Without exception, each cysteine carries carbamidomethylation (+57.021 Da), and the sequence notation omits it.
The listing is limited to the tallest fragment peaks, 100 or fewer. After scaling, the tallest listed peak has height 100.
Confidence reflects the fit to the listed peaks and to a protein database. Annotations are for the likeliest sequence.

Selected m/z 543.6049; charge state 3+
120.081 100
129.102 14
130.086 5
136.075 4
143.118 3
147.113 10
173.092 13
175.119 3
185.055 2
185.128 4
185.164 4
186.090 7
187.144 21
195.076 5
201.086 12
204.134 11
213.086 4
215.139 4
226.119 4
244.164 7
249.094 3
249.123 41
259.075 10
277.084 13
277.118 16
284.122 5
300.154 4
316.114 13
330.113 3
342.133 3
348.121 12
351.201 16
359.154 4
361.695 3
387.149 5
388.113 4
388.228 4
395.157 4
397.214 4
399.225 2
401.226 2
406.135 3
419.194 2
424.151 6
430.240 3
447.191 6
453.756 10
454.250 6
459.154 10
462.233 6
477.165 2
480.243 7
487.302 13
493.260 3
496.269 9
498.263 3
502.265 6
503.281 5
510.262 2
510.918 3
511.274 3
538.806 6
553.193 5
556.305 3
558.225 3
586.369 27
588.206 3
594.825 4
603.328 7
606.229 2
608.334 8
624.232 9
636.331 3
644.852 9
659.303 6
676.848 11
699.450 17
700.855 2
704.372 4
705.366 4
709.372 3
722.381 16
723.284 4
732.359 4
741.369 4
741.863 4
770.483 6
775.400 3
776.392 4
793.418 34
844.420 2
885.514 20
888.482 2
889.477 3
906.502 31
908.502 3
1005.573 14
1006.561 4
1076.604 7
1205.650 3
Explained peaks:
- y1 +K, 147.113
- y2 +G, 204.134
- y3 +F, 351.201
- y4 +E, 480.243
- y5 +K, 608.334
- y6 +N, 722.381
- y6^2+, 361.695
- y7 +A, 793.418
- y7^2+, 397.214
- y8 +L, 906.502
- y8^2+, 453.756
- y9 +V, 1005.573
- y9^2+, 503.281
- y10 +A, 1076.604
- y10^2+, 538.806
- y11 +E, 1205.650
- y11^2+, 603.328
- y12^2+ +M[+15.9949], 676.848
- y13^2+ +E, 741.369
- b2 +FE, 277.118
- b3 +M[+15.9949], 424.151
- b4 +E, 553.193
- b5 +A, 624.232
- y1-H2O, 129.102
- y1-NH3, 130.086
- y4-H2O, 462.233
- y6-H2O, 704.372
- y7-H2O, 775.400
- y7-NH3, 776.392
- y8-H2O, 888.482
- y8-NH3, 889.477
- y12-CH4SO^2+, 644.852
- y13-CH4SO^2+, 709.372
- y13-H2O^2+, 732.359
- b5-H2O, 606.229
- b6-CH4SO, 659.303
- a2, 249.123
- internal EA-CO, 173.092
- internal LA, 185.128
- internal EA, 201.086
- internal EM[+15.9949]-H2O, 259.075
- internal EM[+15.9949], 277.084
- internal EAV, 300.154
- internal M[+15.9949]EA-H2O, 330.113
- internal M[+15.9949]EA, 348.121
- internal M[+15.9949]EAV, 447.191
- internal EM[+15.9949]EA, 477.165
- imm. F, 120.081
Call: FEM[+15.9949]EAVLANKEFGK
P(correct): 99%
Share of listed intensity explained: 65%
Protein: 2-cys peroxiredoxin (BATR1942_04875, A0ABM5LVR2)
Position in protein: 13-26
Species: Bacillus atrophaeus

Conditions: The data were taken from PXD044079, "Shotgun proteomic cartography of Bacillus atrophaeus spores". Source organism: Bacillus atrophaeus ATCC 9372. Recorded for this sample: strain: ATCC 9372; material: spores; extract: SDS-PAGE single band, trypsin digest. The proteins had been digested by trypsin. Which instrument? Q Exactive HF.